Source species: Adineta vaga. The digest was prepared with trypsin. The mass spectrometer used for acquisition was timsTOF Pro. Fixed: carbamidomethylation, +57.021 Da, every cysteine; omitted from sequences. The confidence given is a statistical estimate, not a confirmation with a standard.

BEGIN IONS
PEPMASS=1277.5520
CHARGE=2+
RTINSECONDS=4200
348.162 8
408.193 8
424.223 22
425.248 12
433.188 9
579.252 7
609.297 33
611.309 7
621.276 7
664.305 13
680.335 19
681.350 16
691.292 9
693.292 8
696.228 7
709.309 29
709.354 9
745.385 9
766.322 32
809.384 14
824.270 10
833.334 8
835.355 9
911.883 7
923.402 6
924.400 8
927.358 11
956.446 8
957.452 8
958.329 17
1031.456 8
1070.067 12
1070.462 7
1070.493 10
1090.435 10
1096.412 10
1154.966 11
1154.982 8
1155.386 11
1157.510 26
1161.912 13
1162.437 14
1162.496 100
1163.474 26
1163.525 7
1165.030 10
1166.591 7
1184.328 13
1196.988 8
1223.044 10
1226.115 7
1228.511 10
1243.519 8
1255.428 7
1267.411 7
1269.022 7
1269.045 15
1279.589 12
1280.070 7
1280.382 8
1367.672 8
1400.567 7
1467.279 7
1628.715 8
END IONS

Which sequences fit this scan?
VMPYSMGCCTPLSNFEAGQNYK
P(correct): 0.99

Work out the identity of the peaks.
y3 (424.22) | y5 (609.30) | y6 (680.34) | b6-H2O (691.29) | b6 (709.31) | b7 (766.32) | y7 (809.38) | y16²⁺ (923.40) | y8 (956.45) | y8 13C (957.45) | y9 (1070.49) | y10 (1157.51) | y20²⁺ (1162.50) | prec-NH3²⁺ (1269.05) | y12 (1367.67) | y14 (1628.72)

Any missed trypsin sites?
No, none.

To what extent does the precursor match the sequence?
The calculated value is m/z 1277.5471, and the resulting error is +3.8 ppm.

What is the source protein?
Isoleucine--tRNA ligase, cytoplasmic (EDS130_LOCUS36603, A0A815LMD6, Adineta ricciae), residues 185 to 206; the same sequence is also encoded elsewhere (other genes: 11).

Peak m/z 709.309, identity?
The ion b6 gives the peak at m/z 709.309; it corresponds to the first 6 residues (VMPYSM), charge 1+.